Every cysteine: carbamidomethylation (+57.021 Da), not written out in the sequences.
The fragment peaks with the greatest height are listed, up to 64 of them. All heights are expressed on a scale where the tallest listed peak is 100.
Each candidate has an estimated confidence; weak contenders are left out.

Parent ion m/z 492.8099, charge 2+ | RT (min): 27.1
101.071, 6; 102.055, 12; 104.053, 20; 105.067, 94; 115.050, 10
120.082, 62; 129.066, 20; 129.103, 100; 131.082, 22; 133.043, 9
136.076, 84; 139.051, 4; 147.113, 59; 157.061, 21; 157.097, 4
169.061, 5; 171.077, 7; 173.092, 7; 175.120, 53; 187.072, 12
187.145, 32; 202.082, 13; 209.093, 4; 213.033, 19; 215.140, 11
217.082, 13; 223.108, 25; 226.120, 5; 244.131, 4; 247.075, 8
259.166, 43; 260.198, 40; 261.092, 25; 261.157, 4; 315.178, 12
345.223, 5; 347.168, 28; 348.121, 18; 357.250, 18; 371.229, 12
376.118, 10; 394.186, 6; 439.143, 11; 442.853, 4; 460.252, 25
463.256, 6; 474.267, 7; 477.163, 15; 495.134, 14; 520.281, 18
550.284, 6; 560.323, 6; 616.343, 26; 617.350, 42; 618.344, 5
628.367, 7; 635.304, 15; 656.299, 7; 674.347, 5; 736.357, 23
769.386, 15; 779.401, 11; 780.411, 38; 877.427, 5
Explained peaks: 147.11 is y1 +K, 260.20 is y2 +L, 357.25 is y3 +P, 628.37 is b6, 129.10 is y1-18, 102.06 is imm(E)
First choice: KGLVTEPLK
Certainty: 0.90
Other candidates: nothing close
Modifications: none; Elemental formula: C45H81N11O13; Error: +3.8 ppm; Intensity explained: 18%; Cleavages seen: 3 of 8; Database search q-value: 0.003; Observed mass: 983.605 Da; Order not fixed by the main ion series: K1-E6

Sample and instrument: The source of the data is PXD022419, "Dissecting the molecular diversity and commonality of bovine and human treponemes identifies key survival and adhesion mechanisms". Sample conditions: material: cell pellet. Enzyme used for proteolysis: trypsin. Spectrometer: Q Exactive.